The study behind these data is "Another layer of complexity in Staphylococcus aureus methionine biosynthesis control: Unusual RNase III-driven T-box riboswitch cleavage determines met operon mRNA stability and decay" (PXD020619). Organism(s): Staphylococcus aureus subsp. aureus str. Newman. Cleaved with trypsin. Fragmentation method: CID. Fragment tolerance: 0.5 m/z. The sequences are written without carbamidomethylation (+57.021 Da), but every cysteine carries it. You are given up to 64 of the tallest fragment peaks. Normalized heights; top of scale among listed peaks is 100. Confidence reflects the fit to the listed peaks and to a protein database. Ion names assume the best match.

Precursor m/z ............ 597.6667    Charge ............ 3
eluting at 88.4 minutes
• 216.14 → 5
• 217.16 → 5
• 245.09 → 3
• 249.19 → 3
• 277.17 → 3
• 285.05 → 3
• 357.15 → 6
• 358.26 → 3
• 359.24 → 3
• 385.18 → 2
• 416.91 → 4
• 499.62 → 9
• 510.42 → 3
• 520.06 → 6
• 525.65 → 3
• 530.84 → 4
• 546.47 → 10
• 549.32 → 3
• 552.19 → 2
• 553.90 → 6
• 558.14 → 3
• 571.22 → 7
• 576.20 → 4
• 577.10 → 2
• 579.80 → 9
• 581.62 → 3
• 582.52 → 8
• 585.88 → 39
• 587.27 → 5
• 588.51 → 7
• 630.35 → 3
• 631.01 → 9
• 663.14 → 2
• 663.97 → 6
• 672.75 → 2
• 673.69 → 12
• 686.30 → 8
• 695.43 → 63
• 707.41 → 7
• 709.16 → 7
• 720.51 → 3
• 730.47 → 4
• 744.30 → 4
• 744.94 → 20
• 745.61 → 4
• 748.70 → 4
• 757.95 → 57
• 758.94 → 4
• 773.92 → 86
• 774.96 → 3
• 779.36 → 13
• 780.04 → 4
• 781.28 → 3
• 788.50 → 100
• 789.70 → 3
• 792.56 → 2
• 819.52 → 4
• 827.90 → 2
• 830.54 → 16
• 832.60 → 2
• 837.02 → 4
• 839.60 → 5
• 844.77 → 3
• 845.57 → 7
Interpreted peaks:
y6: 832.60
y10 2+: 631.01
y11 2+: 695.43
y12 2+: 744.94
y13 2+: 788.50
b2: 216.14
b14 3+: 546.47
y11-H2O 2+: 686.30
y13-H2O 2+: 779.36
Suggested sequence: TNSVESLLDDK[+8.0142]FIR[+10.0083]K[+8.0142], probability 99%
PTMs: a heavy SILAC label on K11, a heavy SILAC label on R14 and a heavy SILAC label on K15; Calculated monoisotopic mass: 1789.9784 Da; Precursor mass error: -0.1 ppm; Share of listed intensity explained: 35%; Cleavages seen: 6 of 14; Species: Staphylococcus aureus; Neutral mass: 1789.978 Da